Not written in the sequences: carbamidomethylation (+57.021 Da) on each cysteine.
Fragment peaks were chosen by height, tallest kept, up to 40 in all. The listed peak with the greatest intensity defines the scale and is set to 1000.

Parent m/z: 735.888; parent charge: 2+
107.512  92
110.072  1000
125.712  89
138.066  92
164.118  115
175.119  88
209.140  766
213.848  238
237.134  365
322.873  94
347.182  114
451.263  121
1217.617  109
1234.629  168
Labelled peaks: y_1 at 175.12, y_3 at 451.26, y_10 at 1234.63, b_2 at 237.13, y_10-NH3 at 1217.62, b_3-H2O at 347.18, a_2 at 209.14, imm H at 110.07
Suggested sequence: HVQQLVAEDYLR (prob. 0.90)
Chemical formula: C65H103N19O20; Calculated monoisotopic mass: 1469.7627 Da; Intensity explained: 79%; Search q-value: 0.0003; From protein: Isocitrate dehydrogenase [NADP] (MTE01_02430, A0A4Y3QIG2); Protein positions: 587-598; Observed mass: 1469.761 Da; Order not shown by the fragments: H1-V2, Q3-D9, Y10-L11

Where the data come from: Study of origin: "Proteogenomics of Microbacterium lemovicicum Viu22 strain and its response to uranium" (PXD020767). The sample was prepared from Microbacterium sp. LEw-1055. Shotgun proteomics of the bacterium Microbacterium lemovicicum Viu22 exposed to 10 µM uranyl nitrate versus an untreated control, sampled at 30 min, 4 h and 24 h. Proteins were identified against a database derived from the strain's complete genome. Conditions of this sample: strain: Viu22. Digestion enzyme: trypsin. Instrument | Q Exactive HF.